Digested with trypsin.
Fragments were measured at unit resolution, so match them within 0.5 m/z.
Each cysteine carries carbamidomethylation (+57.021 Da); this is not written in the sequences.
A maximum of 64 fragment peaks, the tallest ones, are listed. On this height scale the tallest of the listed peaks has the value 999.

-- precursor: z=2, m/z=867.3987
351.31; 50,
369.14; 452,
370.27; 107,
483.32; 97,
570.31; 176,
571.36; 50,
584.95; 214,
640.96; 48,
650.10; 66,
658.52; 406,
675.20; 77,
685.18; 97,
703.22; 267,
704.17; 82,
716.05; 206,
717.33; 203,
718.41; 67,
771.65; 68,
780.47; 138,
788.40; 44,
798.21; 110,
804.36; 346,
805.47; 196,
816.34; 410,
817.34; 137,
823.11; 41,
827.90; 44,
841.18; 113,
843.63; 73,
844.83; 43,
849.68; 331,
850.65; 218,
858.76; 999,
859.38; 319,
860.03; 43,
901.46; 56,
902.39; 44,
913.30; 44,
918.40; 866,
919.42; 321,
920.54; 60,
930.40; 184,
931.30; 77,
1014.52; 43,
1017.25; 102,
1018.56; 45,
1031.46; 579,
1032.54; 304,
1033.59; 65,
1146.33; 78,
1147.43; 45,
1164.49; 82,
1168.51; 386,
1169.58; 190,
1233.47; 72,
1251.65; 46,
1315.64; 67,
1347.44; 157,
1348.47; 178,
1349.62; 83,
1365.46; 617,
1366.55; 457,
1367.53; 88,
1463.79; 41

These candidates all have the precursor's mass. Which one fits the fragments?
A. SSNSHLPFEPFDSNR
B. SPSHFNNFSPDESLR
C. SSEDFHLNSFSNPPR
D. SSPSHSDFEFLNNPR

Option C. Matched b and y fragment ions: 1 for A, 4 for B, 20 for C and 3 for D.

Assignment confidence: 0.99
Ions assigned: 351.31 y(3)-H2O+; 369.14 y(3)+; 370.27 y(3)+ 13C; 483.32 y(4)+; 570.31 y(5)+; 571.36 y(5)+ 13C; 584.95 y(10)++; 658.52 y(11)++; 675.20 a(6)+; 685.18 b(6)-H2O+; 703.22 b(6)+; 704.17 b(6)+ 13C; 716.05 y(12)++; 717.33 y(6)+; 718.41 y(6)+ 13C; 780.47 y(13)++ or b(14)++; 788.40 a(7)+; 798.21 b(7)-H2O+; 804.36 y(7)+; 805.47 y(7)+ 13C; 816.34 b(7)+; 817.34 b(7)+ 13C; 858.76 precursor-H2O++; 901.46 y(8)-NH3+; 913.30 b(8)-NH3+; 918.40 y(8)+; 919.42 y(8)+ 13C; 930.40 b(8)+; 931.30 b(8)+ 13C; 1014.52 y(9)-NH3+; 1017.25 b(9)+; 1031.46 y(9)+; 1032.54 y(9)+ 13C; 1146.33 b(10)-H2O+; 1164.49 b(10)+; 1168.51 y(10)+; 1169.58 y(10)+ 13C; 1233.47 b(11)-H2O+; 1251.65 b(11)+; 1315.64 y(11)+; 1347.44 b(12)-H2O+; 1348.47 b(12)-NH3+; 1349.62 b(12)-NH3+ 13C; 1365.46 b(12)+; 1366.55 b(12)+ 13C